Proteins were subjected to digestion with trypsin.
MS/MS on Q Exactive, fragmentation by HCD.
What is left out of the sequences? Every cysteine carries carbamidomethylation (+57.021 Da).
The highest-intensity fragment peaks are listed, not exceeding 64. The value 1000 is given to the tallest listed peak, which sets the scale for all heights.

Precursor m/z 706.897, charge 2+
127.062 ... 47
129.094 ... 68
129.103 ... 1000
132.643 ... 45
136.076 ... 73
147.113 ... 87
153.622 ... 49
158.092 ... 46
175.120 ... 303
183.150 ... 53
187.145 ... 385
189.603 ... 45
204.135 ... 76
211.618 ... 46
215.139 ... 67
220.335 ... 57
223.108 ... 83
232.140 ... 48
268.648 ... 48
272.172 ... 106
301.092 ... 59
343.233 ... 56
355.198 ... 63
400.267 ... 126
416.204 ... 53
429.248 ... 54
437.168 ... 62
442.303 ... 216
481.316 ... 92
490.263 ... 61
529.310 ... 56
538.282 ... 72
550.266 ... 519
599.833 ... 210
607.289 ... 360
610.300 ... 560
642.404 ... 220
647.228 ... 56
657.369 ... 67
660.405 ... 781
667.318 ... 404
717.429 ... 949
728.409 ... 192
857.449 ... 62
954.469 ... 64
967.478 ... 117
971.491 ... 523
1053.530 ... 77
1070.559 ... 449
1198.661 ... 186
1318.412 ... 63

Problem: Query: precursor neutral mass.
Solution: 1411.779 Da, which is the difference m/z − 1.00728 multiplied by 2.

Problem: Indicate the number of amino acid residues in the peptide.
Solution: Length: 12 residues.

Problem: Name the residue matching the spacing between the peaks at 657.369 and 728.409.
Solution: Delta = 71.040; match: alanine (A) (residue mass 71.037).

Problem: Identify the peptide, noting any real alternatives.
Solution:
1) TLKVNEAQEKPR - 99%

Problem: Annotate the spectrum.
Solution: 158.092 is y1-NH3; 175.120 is y1; 187.145 is a2; 215.139 is b2; 272.172 is y2; 343.233 is b3; 355.198 is EKP internal; 400.267 is y3; 442.303 is b4; 529.310 is y4; 599.833 is y10^2; 657.369 is y5; 728.409 is y6; 857.449 is y7; 954.469 is y8-NH3; 971.491 is y8; 1053.530 is y9-NH3; 1070.559 is y9; 1198.661 is y10

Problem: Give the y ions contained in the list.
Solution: y1, y2, y3, y4, y5, y6, y7, y8, y9 and y10.